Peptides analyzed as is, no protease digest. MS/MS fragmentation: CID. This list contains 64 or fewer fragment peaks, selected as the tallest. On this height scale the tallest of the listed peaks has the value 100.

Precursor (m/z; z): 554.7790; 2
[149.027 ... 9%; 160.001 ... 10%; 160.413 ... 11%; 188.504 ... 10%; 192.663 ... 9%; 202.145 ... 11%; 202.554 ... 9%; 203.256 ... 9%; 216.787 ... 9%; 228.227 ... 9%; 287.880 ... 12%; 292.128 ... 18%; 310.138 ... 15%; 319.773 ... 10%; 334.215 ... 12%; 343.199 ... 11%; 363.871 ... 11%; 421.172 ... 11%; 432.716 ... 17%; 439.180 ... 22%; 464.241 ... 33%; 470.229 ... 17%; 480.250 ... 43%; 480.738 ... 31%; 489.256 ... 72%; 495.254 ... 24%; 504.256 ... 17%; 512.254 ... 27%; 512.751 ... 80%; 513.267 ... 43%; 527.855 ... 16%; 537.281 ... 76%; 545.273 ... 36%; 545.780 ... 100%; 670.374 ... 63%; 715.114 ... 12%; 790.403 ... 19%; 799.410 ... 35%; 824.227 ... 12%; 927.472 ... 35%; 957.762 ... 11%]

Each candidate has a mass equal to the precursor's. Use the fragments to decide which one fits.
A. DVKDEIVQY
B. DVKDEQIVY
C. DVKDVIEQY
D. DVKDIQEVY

DVKDVIEQY, option C. Matches among the b and y ions: 5 for A, 3 for B, 7 for C and 3 for D.

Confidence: almost certain, 98%
Annotation: 292.128 = y2-18, 310.138 = y2, 343.199 = b3, 421.172 = y3-18, 439.180 = y3, 464.241 = b8^2+, 545.780 = prec-18^2+, 670.374 = b6, 799.410 = b7, 927.472 = b8